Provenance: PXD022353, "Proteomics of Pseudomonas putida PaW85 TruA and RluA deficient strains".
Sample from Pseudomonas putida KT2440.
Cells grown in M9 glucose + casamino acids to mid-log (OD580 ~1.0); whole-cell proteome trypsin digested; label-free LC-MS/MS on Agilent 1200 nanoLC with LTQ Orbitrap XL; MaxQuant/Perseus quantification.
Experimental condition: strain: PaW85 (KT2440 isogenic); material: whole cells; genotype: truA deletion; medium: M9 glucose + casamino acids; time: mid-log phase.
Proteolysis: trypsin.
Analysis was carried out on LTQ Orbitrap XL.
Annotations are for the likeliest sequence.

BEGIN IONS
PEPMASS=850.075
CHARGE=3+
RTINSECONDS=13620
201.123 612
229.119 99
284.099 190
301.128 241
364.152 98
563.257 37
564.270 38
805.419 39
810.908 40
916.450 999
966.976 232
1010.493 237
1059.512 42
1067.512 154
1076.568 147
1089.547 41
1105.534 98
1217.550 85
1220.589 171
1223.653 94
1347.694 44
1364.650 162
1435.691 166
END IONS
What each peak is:
* 564.27 = y5
* 805.42 = y7 +LQ
* 1105.53 = y9 +HY
* 1364.65 = y12 +STA
* 1435.69 = y13 +A
* 916.45 = y17²⁺
* 966.98 = y18²⁺ +T
* 1010.49 = y19²⁺ +S
* 1067.51 = y20²⁺ +N
* 229.12 = b2 +DI
* 201.12 = a2
* 301.13 = int WN
Rank 1: DIWNSTPDALASTAHYLQSSGWK [high]
Modifications: none
Chemical formula: C114H166N30O37
Monoisotopic mass: 2547.2030 Da
Share of listed intensity explained: 76%
Backbone bonds with an ion: 10 of 22
Protein: Membrane-bound lytic murein transglycosylase (PP_4798, Q88DM7)
Location: 244-266
Stretches of unproven order: D1-I2, P7-L10, S12-A14, H15-Y16, L17-Q18, S19-K23